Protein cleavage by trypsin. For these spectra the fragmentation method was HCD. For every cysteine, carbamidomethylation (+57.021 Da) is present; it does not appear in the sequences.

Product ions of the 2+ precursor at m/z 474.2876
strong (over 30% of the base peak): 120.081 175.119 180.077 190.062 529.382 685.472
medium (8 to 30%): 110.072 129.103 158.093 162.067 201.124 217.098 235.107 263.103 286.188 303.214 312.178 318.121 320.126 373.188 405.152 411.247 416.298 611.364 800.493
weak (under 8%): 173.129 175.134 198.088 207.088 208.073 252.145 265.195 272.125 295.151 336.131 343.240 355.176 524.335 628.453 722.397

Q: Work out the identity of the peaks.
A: y1 at 175.12; y2 at 303.21; y3 at 416.30; y4 at 529.38; y4++ at 265.20; y5 at 628.45; y6 at 685.47; y6++ at 343.24; y7 at 800.49; b2 at 263.10; b3 at 320.13; y1-NH3 at 158.09; y2-NH3 at 286.19; a2 at 235.11; int(N(+0.98)GV) at 272.13; F immonium at 120.08

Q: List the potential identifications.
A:
- FN(+0.98)GVILKR - 0.99

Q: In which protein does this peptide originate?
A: Large ribosomal subunit protein eL18y (RPL18B, P42791), residues 44 to 51; it is shared, with other genes numbering 1.